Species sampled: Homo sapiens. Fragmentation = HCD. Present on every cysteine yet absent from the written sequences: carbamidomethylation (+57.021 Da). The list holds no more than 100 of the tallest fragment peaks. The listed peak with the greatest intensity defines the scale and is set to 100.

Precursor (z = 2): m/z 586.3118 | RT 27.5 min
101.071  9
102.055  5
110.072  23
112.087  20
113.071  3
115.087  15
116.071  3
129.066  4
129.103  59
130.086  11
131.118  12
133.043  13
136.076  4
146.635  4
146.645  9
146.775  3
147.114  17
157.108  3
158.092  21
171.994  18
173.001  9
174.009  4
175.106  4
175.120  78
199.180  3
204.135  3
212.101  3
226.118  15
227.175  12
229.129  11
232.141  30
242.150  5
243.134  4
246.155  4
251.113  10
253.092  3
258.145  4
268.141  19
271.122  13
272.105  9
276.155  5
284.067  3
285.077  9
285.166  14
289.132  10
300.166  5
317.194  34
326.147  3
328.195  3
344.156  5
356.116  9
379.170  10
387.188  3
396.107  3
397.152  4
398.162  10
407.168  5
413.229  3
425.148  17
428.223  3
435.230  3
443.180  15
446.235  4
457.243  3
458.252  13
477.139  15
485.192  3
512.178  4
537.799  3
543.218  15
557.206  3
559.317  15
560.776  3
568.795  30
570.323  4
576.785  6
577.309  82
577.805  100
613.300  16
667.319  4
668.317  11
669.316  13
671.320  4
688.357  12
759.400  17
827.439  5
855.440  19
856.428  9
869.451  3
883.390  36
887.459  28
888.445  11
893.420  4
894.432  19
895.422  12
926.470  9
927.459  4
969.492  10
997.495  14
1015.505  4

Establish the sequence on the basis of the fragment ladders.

At charge 2+, a precursor m/z of 586.3118 gives a neutral mass of 1170.609 Da.

Here is the y series, read from the C-terminus and starting from water plus a proton (19.018):
y1 175.120: +156.102 = R
y2 246.155: +71.035 = A
y3 317.194: +71.039 = A
y4 446.235: +129.041 = E
y5 559.317: +113.082 = L/I
y6 688.357: +129.040 = E
y7 759.400: +71.043 = A
y8 887.459: +128.059 = Q
What remains between the final y ion and the whole peptide (MH+)? 284.16 = maybe Q + R; order not shown

Starting from a proton (1.007), the b series reads from the N-terminus:
b2 285.166: +284.159 = maybe Q + R; order not shown
b3 413.229: +128.063 = Q
b5 613.300: +200.071 = maybe A + E; order not shown
b7 855.440: +242.140 = maybe E + L/I, or K + N; order not shown
b8 926.470: +71.030 = A
b9 997.495: +71.025 = A
Interval from the last b ion to the full peptide (MH+ less H2O): 156.11 = R

Result: [gap 284.159]QAELEAAR, incomplete where a mass is shown. L = Leu or Ile.

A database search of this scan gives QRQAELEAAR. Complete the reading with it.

Gap 284.159 -> QR (284.160)
The whole peptide comes to 1170.611 Da, against 1170.609 measured.

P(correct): 99%
Marked peaks:
175.120 → y1
246.155 → y2
317.194 → y3
446.235 → y4
559.317 → y5
688.357 → y6
759.400 → y7
887.459 → y8
285.166 → b2
413.229 → b3
613.300 → b5
855.440 → b7
428.223 → b7^2
926.470 → b8
997.495 → b9
157.108 → y1-18
158.092 → y1-17
229.129 → y2-17
300.166 → y3-17
869.451 → y8-18
435.230 → y8-18^2
268.141 → b2-17
101.071 → a1
827.439 → a7
577.309 → p-18^2
577.805 → p-17^2
243.134 → internal EL
102.055 → Imm-E
112.087 → Imm-R-17